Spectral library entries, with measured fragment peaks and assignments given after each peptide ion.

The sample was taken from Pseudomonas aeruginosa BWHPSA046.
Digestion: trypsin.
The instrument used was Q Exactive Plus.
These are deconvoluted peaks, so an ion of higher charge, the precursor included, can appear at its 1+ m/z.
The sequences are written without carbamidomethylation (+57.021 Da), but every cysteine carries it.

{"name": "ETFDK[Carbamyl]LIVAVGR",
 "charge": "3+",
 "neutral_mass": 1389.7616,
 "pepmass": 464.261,
 "peak_list": [[102.056,1,"a1"],[120.081,10,"Imm-F"],[127.087,11],[129.102,2],[140.071,4],[143.118,5,"internal VA-CO"],[149.045,3],[158.093,2,"y1-NH3"],[167.055,8],[168.056,2],[169.051,3],[169.086,2],[171.113,5,"internal VA"],[175.119,7,"y1"],[185.092,2],[185.164,3,"internal IV-CO"],[203.103,2,"a2"],[213.087,3,"b2-H2O"],[213.160,2,"internal IV"],[215.114,6,"y2-NH3"],[223.064,7],[224.064,4],[225.042,1],[225.062,1],[226.119,1],[231.097,1,"b2"],[232.140,6,"y2"],[263.102,2,"internal FD"],[270.109,1],[287.135,2,"internal DK[Carbamyl]"],[299.062,2],[300.062,4],[314.182,2,"y3-NH3"],[331.209,20,"y3"],[341.021,2],[342.018,2],[342.145,2],[343.015,7],[356.068,4],[359.028,18],[360.029,26],[361.026,100],[402.246,63,"y4"],[417.176,2],[429.090,3],[430.090,5],[431.086,68],[434.201,3,"internal FDK[Carbamyl]"],[447.117,10],[449.099,2],[474.197,2],[475.182,9,"b4-H2O"],[492.205,3],[493.197,2,"b4"],[501.314,80,"y5"],[510.218,2],[603.271,1],[613.290,1],[614.398,20,"y6"],[629.255,9],[646.278,16,"b5-H2O"],[664.292,4,"b5"],[716.356,3],[727.482,3,"y7"],[734.367,2],[742.339,6],[759.370,3,"b6-H2O"],[760.356,6,"b6-NH3"],[777.378,3,"b6"],[829.430,1],[873.436,1,"b7-NH3"]]}
Conf.: 0.90